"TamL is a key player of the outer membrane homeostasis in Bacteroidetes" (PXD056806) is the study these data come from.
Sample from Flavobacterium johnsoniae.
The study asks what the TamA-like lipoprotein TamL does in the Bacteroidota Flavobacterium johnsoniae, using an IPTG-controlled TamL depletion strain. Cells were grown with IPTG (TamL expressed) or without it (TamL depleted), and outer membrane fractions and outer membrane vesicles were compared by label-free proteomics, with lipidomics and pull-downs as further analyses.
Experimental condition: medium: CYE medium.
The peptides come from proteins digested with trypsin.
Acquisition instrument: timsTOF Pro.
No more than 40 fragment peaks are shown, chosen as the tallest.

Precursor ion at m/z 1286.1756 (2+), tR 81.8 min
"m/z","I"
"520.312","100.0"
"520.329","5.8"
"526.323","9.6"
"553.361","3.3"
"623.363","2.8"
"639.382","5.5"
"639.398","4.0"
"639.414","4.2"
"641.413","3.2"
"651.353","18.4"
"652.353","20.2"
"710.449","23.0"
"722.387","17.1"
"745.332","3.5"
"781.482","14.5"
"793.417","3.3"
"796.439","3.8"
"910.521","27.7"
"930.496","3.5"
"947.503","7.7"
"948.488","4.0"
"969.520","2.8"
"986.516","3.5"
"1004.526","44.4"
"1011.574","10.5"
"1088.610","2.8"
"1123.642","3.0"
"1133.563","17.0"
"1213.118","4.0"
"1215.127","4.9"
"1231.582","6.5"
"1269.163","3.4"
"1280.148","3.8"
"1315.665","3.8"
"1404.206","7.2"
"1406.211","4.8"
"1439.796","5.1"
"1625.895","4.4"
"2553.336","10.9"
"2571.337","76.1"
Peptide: AEVLLIAAETANELEGPGAAMPYLK
Confidence in the match: confident, 99%
Mods: none | Chemical formula: C115H187N27O37S | Calculated mass: 2570.3302 Da | Precursor error: +2.5 ppm | Intensity explained: 74% | Protein match: Starch-binding associating with outer membrane (SAMN05444388_103165, A0A1M5KPU8) | Position in protein: 415-439 | Specificity: one end was not made by the enzyme | Order not fixed by the main ion series: A1-L5, A11-L14, P17-G18, P22-K25
Identified fragments:
ion	m/z
y4	520.312
parent	2571.337
y10	1004.526
b9	910.521
b7	710.449
y5	651.353
y6	722.387
y11	1133.563
b8	781.482
b10	1011.574
b5	526.323
y9	947.503
b6	639.414
y7	793.417